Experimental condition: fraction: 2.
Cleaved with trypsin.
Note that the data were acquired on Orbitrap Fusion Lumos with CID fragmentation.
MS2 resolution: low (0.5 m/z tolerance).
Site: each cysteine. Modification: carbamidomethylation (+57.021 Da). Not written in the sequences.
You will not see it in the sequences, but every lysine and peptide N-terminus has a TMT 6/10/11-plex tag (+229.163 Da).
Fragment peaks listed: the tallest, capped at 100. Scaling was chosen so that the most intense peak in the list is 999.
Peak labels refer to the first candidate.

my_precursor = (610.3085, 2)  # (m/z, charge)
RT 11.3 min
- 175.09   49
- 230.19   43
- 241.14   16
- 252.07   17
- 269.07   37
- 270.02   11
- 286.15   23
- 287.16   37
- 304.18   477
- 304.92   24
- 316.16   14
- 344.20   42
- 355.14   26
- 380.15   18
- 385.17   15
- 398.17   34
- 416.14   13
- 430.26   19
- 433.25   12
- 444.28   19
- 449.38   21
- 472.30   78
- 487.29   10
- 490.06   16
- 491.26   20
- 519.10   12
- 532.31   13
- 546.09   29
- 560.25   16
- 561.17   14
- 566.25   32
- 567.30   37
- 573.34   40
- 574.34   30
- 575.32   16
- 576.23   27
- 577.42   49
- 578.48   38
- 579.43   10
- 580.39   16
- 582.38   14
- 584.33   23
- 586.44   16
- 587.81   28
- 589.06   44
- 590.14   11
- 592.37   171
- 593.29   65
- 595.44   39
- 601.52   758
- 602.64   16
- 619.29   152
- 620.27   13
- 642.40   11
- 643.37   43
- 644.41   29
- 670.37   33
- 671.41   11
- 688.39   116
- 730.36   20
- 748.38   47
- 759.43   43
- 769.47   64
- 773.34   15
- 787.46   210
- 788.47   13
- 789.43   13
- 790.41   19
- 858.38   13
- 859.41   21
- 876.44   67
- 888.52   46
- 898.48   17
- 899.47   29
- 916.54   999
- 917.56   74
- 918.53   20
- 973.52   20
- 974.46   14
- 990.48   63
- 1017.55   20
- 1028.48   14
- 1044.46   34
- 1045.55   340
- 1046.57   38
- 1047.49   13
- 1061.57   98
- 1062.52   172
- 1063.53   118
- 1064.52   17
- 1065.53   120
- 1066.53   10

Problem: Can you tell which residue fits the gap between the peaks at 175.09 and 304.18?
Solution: Peak-to-peak difference 129.09; matches glutamate (E), residue mass 129.04.

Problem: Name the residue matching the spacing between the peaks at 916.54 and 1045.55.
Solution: Here the gap is 129.01, a match for glutamate (E) with its residue mass of 129.04.

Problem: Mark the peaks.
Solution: 175.09 is y1; 304.18 is y2; 619.29 is y5; 748.38 is y6; 876.44 is y7; 344.20 is b1; 472.30 is b2; 688.39 is b4; 787.46 is b5; 916.54 is b6; 1045.55 is b7; 286.15 is y2-H2O; 287.16 is y2-NH3; 859.41 is y7-NH3; 584.33 is b3-NH3; 670.37 is b4-H2O; 769.47 is b5-H2O; 899.47 is b6-NH3; 573.34 is a3; 759.43 is a5; 888.52 is a6; 1017.55 is a7; 601.52 is precursor-H2O++; 620.27 is y5 M+1; 788.47 is b5 M+1; 917.56 is b6 M+1; 1046.57 is b7 M+1

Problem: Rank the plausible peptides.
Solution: NQESVEER, 0.99

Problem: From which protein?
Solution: Nuclear pore complex protein Nup93 (NUP93, Q8N1F7), residues 723 to 730.